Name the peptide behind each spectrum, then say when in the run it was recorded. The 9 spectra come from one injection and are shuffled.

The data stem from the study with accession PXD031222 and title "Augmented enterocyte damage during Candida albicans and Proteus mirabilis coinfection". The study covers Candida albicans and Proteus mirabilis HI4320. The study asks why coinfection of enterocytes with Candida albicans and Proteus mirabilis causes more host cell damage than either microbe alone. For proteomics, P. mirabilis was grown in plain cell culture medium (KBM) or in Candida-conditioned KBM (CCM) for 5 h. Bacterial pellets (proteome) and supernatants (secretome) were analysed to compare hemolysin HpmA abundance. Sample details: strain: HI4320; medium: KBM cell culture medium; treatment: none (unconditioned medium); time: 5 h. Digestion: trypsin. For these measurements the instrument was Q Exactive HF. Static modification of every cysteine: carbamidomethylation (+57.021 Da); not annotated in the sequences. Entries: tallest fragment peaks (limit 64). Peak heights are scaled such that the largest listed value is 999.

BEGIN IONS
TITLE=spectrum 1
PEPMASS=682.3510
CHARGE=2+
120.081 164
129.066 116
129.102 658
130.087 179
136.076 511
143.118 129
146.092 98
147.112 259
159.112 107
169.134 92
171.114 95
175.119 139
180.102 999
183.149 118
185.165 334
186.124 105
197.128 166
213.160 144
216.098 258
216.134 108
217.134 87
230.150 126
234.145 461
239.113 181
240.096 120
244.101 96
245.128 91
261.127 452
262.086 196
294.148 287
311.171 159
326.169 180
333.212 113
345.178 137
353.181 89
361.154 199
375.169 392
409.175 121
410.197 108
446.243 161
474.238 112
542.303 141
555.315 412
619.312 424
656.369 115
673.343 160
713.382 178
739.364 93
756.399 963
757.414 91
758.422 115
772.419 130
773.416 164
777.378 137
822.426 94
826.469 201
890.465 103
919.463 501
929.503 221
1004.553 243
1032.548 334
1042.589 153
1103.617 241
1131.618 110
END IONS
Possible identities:
1. IM(+15.99)NVLGTPIDM(+15.99)K [99%]
Peak annotations:
- y(1)-H2O, 129.102
- y(1)-NH3, 130.087
- y(1), 147.112
- b(2)-CH4SO, 197.128
- y(2)-CH4SO, 230.150
- b(2), 261.127
- y(2), 294.148
- b(3)-CH4SO, 311.171
- y(3)-CH4SO, 345.178
- b(3), 375.169
- y(3), 409.175
- a(4), 446.243
- b(4), 474.238
- y(5)-CH4SO, 555.315
- y(5), 619.312
- precursor-H2O 2+, 673.343
- y(7)-CH4SO, 713.382
- y(7), 777.378
- y(8)-CH4SO, 826.469
- y(8), 890.465
Likely also present: RAQSVVDYLVSK (2+, m/z 682.88): y(2) 234.145, y(3) 333.212, b(5) 542.303, b(7) 756.399, b(8) 919.463, b(9) 1032.548, b(10) 1131.618
RT: 61.4 min

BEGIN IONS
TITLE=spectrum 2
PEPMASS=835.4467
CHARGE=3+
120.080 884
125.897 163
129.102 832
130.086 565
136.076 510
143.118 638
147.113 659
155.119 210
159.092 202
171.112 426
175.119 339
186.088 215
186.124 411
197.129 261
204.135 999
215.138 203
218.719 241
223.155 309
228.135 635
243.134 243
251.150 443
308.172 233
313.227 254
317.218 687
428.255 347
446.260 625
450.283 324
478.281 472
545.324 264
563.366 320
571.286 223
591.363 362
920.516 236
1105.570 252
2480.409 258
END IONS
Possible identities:
1. GLGIHLNLTNTQHANDFLVELGK [99%]
Peak annotations:
- imm(F), 120.080
- y(1)-H2O, 129.102
- y(1)-NH3, 130.086
- a(2), 143.118
- y(1), 147.113
- b(2), 171.112
- int AN, 186.088
- y(2)-H2O, 186.124
- int LT-H2O, 197.129
- y(2), 204.135
- int LT, 215.138
- int IH-CO, 223.155
- b(3), 228.135
- int EL, 243.134
- int IH, 251.150
- int GIH, 308.172
- y(3), 317.218
- y(4)-H2O, 428.255
- y(4), 446.260
- a(5), 450.283
- b(5), 478.281
- y(5), 545.324
- a(6), 563.366
- b(6), 591.363
- y(8), 920.516
- y(10), 1105.570
RT: 144.2 min

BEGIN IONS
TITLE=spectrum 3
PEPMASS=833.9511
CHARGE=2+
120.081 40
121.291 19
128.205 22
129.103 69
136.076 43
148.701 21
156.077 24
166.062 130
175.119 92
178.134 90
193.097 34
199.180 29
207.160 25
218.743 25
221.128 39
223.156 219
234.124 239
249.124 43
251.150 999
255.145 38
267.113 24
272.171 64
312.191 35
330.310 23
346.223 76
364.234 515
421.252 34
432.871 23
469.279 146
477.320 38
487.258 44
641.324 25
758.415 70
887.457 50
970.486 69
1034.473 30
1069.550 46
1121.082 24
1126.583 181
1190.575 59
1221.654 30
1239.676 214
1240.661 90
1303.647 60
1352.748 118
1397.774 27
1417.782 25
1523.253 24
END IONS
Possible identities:
1. LHILGVM(+15.99)ESAISQPR [99%]
Peak annotations:
- y(1), 175.119
- a(2), 223.156
- b(2), 251.150
- y(2)-NH3, 255.145
- y(2), 272.171
- b(3)-H2O, 346.223
- b(3), 364.234
- int HILG, 421.252
- b(4), 477.320
- y(4), 487.258
- y(7), 758.415
- y(8), 887.457
- y(11)-CH4SO, 1126.583
- y(11), 1190.575
- y(13)-CH4SO, 1352.748
RT: 69.0 min

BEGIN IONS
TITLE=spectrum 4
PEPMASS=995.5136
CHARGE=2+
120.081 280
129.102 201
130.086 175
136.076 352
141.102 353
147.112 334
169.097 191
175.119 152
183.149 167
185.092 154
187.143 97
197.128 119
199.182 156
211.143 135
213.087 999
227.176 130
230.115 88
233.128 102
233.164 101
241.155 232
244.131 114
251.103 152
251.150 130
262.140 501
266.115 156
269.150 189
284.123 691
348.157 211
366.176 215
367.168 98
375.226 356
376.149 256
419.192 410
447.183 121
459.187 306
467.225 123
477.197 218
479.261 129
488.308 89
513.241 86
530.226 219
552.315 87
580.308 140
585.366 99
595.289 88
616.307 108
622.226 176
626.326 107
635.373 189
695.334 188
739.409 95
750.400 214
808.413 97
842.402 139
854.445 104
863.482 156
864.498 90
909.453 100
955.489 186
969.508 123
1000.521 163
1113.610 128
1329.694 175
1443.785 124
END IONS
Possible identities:
1. APDYTITDLHLDFILDK [99%]
Peak annotations:
- imm(F), 120.081
- y(1)-H2O, 129.102
- y(1)-NH3, 130.086
- imm(Y), 136.076
- a(2), 141.102
- y(1), 147.112
- b(2), 169.097
- y(2)-H2O, 244.131
- y(2), 262.140
- b(3)-H2O, 266.115
- b(3), 284.123
- int DLH, 366.176
- y(3), 375.226
- int PDY, 376.149
- a(4), 419.192
- b(4), 447.183
- int TDLH, 467.225
- int PDYT, 477.197
- int DLHL, 479.261
- y(4), 488.308
- int HLDF, 513.241
- b(5)-H2O, 530.226
- y(5), 635.373
- y(6), 750.400
- b(14) 2+, 808.413
- y(7), 863.482
- y(9), 1113.610
- y(11), 1329.694
RT: 156.2 min

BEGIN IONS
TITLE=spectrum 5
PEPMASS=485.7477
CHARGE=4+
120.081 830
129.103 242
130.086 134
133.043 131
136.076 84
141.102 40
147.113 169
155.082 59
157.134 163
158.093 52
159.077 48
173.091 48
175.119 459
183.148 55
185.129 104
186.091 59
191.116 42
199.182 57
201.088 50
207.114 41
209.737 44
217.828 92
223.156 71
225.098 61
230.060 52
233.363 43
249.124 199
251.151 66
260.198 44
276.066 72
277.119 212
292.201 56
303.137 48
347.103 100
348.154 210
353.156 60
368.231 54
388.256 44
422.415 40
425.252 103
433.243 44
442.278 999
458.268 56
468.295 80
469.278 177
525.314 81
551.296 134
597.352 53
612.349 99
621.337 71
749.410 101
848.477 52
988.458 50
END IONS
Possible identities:
1. FEALATCDALVHSHGALK [99%]
Peak annotations:
- imm(F), 120.081
- y(1)-H2O, 129.103
- y(1)-NH3, 130.086
- imm(C(cam)), 133.043
- y(1), 147.113
- a(2), 249.124
- y(2), 260.198
- b(2), 277.119
- int CDA, 347.103
- b(3), 348.154
- int SHGA, 353.156
- y(4), 388.256
- y(5), 525.314
- y(6), 612.349
- y(7), 749.410
- y(8), 848.477
RT: 63.5 min

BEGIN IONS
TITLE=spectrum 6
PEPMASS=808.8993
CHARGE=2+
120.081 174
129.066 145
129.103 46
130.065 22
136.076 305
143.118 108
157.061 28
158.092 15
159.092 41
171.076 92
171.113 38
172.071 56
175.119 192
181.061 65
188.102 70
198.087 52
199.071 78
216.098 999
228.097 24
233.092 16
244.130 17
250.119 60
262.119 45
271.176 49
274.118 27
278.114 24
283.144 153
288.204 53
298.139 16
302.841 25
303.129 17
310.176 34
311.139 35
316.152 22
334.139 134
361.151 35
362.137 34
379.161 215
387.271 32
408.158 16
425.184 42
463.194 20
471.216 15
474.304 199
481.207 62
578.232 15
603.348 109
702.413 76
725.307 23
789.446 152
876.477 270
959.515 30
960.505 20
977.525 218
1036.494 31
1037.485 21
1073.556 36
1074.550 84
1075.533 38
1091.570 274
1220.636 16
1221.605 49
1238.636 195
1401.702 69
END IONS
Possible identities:
1. TNYFNTSSVESVIR [99%]
Peak annotations:
- imm(F), 120.081
- imm(Y), 136.076
- y(1)-NH3, 158.092
- y(1), 175.119
- a(2), 188.102
- b(2)-H2O, 198.087
- b(2)-NH3, 199.071
- b(2), 216.098
- int NY-CO, 250.119
- int FN, 262.119
- y(2)-NH3, 271.176
- int NY, 278.114
- int YF-CO, 283.144
- y(2), 288.204
- int SVE-H2O, 298.139
- int NTS, 303.129
- int YF, 311.139
- int SVE, 316.152
- b(3)-H2O, 361.151
- b(3)-NH3, 362.137
- b(3), 379.161
- y(3), 387.271
- int NYF, 425.184
- y(4), 474.304
- y(5), 603.348
- y(6), 702.413
- y(7), 789.446
- y(8), 876.477
- y(9)-H2O, 959.515
- y(9)-NH3, 960.505
- y(9), 977.525
- y(10)-H2O, 1073.556
- y(10)-NH3, 1074.550
- y(10), 1091.570
- y(11)-H2O, 1220.636
- y(11)-NH3, 1221.605
- y(11), 1238.636
- y(12), 1401.702
RT: 102.0 min

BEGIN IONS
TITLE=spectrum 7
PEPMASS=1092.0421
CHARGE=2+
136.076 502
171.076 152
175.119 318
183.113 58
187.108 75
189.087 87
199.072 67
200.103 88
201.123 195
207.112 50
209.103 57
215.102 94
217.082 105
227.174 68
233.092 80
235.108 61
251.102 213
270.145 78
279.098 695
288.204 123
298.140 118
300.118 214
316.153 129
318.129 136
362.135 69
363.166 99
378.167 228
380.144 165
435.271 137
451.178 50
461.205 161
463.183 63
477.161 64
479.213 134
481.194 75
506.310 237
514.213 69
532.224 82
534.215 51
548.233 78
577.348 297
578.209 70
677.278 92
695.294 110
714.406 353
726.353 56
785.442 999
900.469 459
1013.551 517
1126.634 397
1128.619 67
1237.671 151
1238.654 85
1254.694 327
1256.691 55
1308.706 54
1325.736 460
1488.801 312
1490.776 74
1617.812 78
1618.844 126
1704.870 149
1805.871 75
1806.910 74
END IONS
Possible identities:
1. YDVTSEYAQLLDAHAAFLR [99%]
Peak annotations:
- imm(Y), 136.076
- int TS-H2O, 171.076
- y(1), 175.119
- int VT-H2O, 183.113
- int DV-CO, 187.108
- int TS, 189.087
- int SE-H2O, 199.072
- int AQ, 200.103
- int VT, 201.123
- int YA-CO, 207.112
- int AH, 209.103
- int DV, 215.102
- int SE, 217.082
- int LL, 227.174
- int YA, 235.108
- a(2), 251.102
- b(2), 279.098
- y(2), 288.204
- int DVT-H2O, 298.140
- int TSE-H2O, 300.118
- int DVT, 316.153
- int TSE, 318.129
- int SEY-H2O, 362.135
- int YAQ, 363.166
- b(3), 378.167
- int SEY, 380.144
- y(3), 435.271
- b(4)-H2O, 461.205
- b(4), 479.213
- int TSEY, 481.194
- y(4), 506.310
- b(5)-H2O, 548.233
- y(5), 577.348
- b(6)-H2O, 677.278
- b(6), 695.294
- y(6), 714.406
- y(7), 785.442
- y(8), 900.469
- y(9), 1013.551
- y(10), 1126.634
- y(11)-NH3, 1237.671
- y(11), 1254.694
- y(12)-NH3, 1308.706
- y(12), 1325.736
- y(13), 1488.801
- y(15), 1704.870
RT: 153.8 min

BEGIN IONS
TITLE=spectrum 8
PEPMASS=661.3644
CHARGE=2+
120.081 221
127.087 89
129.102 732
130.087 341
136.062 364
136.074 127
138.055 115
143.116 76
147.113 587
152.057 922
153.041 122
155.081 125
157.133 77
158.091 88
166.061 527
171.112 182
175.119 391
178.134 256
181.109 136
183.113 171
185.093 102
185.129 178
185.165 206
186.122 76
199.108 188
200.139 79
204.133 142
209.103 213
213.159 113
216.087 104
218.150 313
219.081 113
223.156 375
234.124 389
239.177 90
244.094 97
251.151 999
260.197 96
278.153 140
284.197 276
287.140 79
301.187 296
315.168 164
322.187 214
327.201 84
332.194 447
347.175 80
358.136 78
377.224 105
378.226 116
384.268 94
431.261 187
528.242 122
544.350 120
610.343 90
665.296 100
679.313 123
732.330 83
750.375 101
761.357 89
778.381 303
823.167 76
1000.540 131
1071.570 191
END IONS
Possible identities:
1. LHANENVLVNAK [99%]
Peak annotations:
- y(1)-H2O, 129.102
- y(1)-NH3, 130.087
- y(1), 147.113
- y(2)-H2O, 200.139
- y(2), 218.150
- a(2), 223.156
- b(2), 251.151
- y(3)-NH3, 315.168
- b(3), 322.187
- int NVL, 327.201
- y(3), 332.194
- int NEN, 358.136
- y(4), 431.261
- y(5), 544.350
- b(6), 679.313
- b(7)-NH3, 761.357
- b(7), 778.381
- y(9), 1000.540
- y(10), 1071.570
RT: 29.2 min

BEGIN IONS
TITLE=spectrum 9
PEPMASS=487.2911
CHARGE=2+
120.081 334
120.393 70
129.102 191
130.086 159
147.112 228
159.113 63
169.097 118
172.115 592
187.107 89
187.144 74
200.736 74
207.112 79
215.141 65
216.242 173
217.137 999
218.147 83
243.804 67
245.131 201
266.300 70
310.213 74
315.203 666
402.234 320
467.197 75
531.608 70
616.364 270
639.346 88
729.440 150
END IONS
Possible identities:
1. MLITISPAK [99%]
Peak annotations:
- y(1)-H2O, 129.102
- y(1)-NH3, 130.086
- y(1), 147.112
- int PA, 169.097
- a(2), 217.137
- y(2), 218.147
- b(2), 245.131
- y(3), 315.203
- y(4), 402.234
- y(6), 616.364
- y(7), 729.440
RT: 61.9 min